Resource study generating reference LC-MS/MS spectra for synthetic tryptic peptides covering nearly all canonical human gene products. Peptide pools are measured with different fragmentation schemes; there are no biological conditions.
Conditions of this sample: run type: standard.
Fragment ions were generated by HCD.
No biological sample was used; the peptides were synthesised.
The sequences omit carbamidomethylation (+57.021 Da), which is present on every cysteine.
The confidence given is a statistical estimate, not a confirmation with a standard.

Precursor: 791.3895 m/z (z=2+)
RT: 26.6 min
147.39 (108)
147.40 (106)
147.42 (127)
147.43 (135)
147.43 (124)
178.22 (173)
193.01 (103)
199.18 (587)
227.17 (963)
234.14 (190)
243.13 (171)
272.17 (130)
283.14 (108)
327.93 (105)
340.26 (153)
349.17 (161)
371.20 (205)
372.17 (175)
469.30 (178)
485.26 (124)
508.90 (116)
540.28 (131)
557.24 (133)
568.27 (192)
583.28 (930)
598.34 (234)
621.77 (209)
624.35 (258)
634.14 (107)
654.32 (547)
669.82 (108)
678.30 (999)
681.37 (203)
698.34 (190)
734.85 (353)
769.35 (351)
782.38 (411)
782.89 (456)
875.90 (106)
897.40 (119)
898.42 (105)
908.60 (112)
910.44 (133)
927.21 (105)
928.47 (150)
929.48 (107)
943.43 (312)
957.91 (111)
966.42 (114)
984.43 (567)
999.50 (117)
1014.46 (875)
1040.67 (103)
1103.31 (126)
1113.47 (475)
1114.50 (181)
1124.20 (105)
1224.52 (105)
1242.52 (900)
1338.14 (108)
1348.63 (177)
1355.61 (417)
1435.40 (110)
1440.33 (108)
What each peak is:
- 234.14: y(2)
- 371.20: y(3)
- 583.28: y(5)
- 654.32: y(6)
- 769.35: y(7)
- 897.40: y(8)
- 984.43: y(9)
- 1113.47: y(10)
- 557.24: y(10)²⁺
- 1242.52: y(11)
- 621.77: y(11)²⁺
- 1355.61: y(12)
- 678.30: y(12)²⁺
- 734.85: y(13)²⁺
- 227.17: b(2)
- 340.26: b(3)
- 469.30: b(4)
- 598.34: b(5)
- 928.47: b(8)
- 999.50: b(9)
- 1348.63: b(12)
- 966.42: y(9)-H2O
- 1224.52: y(11)-H2O
- 910.44: b(8)-H2O
- 199.18: a(2)
- 782.38: precursor-H2O²⁺
- 243.13: int. IE
- 372.17: int. IEE
- 485.26: int. LIEE
Rank 1: ILIEESQDAPDHSK (0.99)
Precursor mass error: -2.4 ppm; Explained intensity: 64%; Cleavages seen: 11 of 13; Precursor neutral mass: 1580.764 Da; Order not fixed by the main ion series: P10-D11, S13-K14